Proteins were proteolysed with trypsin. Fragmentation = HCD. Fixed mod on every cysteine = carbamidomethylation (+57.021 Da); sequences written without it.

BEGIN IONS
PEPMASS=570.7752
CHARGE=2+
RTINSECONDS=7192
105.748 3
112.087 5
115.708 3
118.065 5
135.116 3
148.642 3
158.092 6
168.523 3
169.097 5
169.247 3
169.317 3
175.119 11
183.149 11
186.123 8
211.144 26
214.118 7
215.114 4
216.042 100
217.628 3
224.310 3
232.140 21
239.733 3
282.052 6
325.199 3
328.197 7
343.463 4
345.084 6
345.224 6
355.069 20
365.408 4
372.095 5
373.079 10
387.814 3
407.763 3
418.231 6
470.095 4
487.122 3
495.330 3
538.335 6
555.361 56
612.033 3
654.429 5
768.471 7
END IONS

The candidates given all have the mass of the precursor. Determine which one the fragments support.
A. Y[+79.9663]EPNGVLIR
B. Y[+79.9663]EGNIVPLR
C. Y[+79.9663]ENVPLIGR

C, that is, Y[+79.9663]ENVPLIGR. The counts of b and y ions that match are 3 for A, 3 for B and 8 for C.

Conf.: almost certain, 98%
Annotated peaks:
imm(R-NH3)	112.087
y1-NH3	158.092
y1	175.119
internal PL-CO	183.149
internal NV-CO	186.123
internal PL	211.144
internal NV	214.118
y2-NH3	215.114
a1	216.042
y2	232.140
y3-NH3	328.197
a2	345.084
y3	345.224
b2-H2O	355.069
b2	373.079
b3-NH3	470.095
b3	487.122
y5-NH3	538.335
y5	555.361
y6	654.429
y7	768.471